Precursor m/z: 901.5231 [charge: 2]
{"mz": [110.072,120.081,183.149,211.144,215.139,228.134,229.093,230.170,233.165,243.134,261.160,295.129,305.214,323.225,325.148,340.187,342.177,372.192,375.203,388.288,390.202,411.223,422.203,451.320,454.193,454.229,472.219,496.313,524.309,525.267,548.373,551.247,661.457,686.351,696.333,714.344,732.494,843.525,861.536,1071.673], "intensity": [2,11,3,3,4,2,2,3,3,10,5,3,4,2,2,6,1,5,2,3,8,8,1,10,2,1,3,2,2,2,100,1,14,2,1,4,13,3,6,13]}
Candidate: ELFLNNPLEALPK[+304.2071]
Confidence in the match: near certain
Elemental formula: C78[13C]7H137N17[15N]2O23
Theoretical neutral mass: 1801.0310 Da
Explained intensity: 89%
Backbone bonds with an ion: 8 of 12
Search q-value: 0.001
Neutral mass: 1801.032 Da
Residues whose order the peaks leave open: E1-L2, L4-N6, P7-L8
Marked peaks:
F immonium	120.08
int. PL-CO	183.15
int. PL	211.14
a2	215.14
int. LN	228.13
int. NN	229.09
int. LF-CO	233.17
b2	243.13
int. LF	261.16
tag ion	305.21
int. PLE	340.19
int. LNN	342.18
b3-H2O	372.19
int. FLN	375.20
b3	390.20
int. PLEA	411.22
y1	451.32
int. NPLE	454.23
int. PLEAL	524.31
y2	548.37
y3	661.46
b6-NH3	714.34
y4	732.49
y5-H2O	843.53
y5	861.54
y7	1071.67

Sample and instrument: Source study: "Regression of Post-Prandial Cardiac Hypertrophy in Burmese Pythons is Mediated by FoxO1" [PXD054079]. This one is from Python bivittatus. Proteolysis was carried out with trypsin. Instrument = Q Exactive HF-X. Peaks come from MaxQuant's processed lists, in which most multiply charged fragments are given as 1+.